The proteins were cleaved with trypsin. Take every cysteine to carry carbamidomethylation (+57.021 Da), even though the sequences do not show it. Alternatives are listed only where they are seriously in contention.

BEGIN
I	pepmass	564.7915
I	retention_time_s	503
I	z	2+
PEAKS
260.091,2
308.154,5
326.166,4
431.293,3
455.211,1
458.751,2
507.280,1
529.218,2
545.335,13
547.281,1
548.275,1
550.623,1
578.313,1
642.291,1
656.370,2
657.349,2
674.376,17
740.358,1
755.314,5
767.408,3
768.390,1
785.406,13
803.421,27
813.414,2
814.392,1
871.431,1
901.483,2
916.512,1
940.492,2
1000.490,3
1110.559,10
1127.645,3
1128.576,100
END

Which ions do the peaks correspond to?
- 431.293: y4
- 545.335: y5
- 674.376: y6
- 803.421: y7
- 916.512: y8
- 458.751: y8++
- 326.166: b3
- 455.211: b4
- 755.314: b7
- 656.370: y6-H2O
- 657.349: y6-NH3
- 785.406: y7-H2O
- 308.154: b3-H2O
- 1128.576: p

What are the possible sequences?
1. [-17.0265]-QTIEENGVKK, probability 0.99

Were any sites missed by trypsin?
The count is 1, after K9.